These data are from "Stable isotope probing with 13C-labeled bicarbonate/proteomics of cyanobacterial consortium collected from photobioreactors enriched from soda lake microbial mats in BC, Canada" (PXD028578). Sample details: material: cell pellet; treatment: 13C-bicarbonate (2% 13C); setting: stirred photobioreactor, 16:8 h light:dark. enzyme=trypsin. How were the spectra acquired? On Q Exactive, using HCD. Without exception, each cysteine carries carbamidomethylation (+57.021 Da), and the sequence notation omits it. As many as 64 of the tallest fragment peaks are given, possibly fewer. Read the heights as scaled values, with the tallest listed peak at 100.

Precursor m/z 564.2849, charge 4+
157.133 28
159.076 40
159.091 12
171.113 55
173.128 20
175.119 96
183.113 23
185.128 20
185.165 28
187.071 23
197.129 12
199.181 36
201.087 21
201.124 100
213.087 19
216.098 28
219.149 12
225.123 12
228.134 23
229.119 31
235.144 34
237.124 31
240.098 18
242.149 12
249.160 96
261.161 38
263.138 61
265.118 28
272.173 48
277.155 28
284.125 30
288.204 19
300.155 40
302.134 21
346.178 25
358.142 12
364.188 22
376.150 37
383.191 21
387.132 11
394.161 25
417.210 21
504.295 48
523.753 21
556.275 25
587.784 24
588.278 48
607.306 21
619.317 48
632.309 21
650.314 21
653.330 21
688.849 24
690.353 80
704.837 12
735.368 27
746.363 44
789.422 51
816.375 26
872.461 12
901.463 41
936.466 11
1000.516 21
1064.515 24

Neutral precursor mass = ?
Neutral mass = 4 × (m/z − 1.00728) = 2253.110 Da.

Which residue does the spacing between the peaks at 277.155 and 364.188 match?
Taking the difference yields 87.033, in agreement with serine (S), residue mass 87.032.

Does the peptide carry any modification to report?
Yes, record oxidation on M13.

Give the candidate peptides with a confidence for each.
YLSASQLDALQQM(ox)VADSNKR (confidence 0.99)

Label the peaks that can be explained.
157.133 int. AL-CO, 159.076 int. SA, 171.113 int. VA, 173.128 int. LS-CO, 175.119 y(1), 183.113 int. LS-H2O, 185.128 int. AL, 187.071 int. DA, 201.124 int. LS, 216.098 int. SQ, 229.119 int. LD, 242.149 int. QL, 249.160 a(2), 277.155 b(2), 300.155 int. LDA, 346.178 b(3)-H2O, 364.188 b(3), 417.210 b(4)-H2O, 504.295 y(4), 523.753 y(9)-H2O²⁺, 587.784 y(10)-H2O²⁺, 588.278 y(10)-NH3²⁺, 607.306 y(16)³⁺, 619.317 y(5), 632.309 b(6)-H2O, 650.314 b(6), 653.330 y(11)²⁺, 688.849 y(12)²⁺, 690.353 y(6), 746.363 y(13)²⁺, 789.422 y(7), 872.461 y(8)-CH4SO, 936.466 y(8), 1000.516 y(9)-CH4SO, 1064.515 y(9)

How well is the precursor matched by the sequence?
Using the theoretical m/z of 564.2838, one obtains an error of +2.0 ppm.

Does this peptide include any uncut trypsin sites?
1 altogether: after K19.

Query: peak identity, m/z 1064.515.
m/z 1064.515 corresponds to y(9), i.e. the last 9 residues (QMVADSNKR), charge 1+.